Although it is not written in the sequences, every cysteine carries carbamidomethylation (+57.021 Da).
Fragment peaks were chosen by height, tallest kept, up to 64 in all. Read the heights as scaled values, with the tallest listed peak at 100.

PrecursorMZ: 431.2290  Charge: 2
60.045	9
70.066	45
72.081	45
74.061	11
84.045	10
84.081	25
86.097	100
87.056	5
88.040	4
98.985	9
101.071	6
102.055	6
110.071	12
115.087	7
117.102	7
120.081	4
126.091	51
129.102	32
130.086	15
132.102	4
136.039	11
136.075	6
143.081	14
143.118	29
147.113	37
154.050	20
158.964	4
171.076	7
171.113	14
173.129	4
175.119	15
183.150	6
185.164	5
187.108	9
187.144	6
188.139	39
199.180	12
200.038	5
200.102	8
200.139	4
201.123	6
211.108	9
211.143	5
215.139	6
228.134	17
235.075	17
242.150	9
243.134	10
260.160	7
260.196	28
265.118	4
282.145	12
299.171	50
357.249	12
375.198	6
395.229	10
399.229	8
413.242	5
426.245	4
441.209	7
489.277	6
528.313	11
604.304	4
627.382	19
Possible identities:
#1 SM[Oxidation]VGNPLK, 0.99
PTMs: oxidation on M2; Chemical formula: C36H64N10O12S; Calculated monoisotopic mass: 860.4426 Da; Intensity explained: 45%; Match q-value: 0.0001; Protein match: Complexin-4a (cplx4a, Q08BK6); Protein's organism: Danio rerio; Precursor neutral mass: 860.443 Da; Residues whose order the peaks leave open: S1-M2, G4-N5
Assignments: {"a1": 60.045, "Imm-P": 70.066, "Imm-V": 72.081, "Imm-K-NH3": 84.081, "Imm-L/I": 86.097, "Imm-N": 87.056, "y1-H2O": 129.102, "y1-NH3": 130.086, "y1": 147.113, "b2-CH4SO": 171.076, "b2": 235.075, "y2": 260.196, "y3": 357.249, "prec-CH4SO(2+)": 399.229, "b5-CH4SO": 441.209, "y5": 528.313, "y6": 627.382}

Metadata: The sample derives from Danio rerio. Experimental condition: material: whole brain homogenate. Digest: trypsin. The measurements were made on Q Exactive.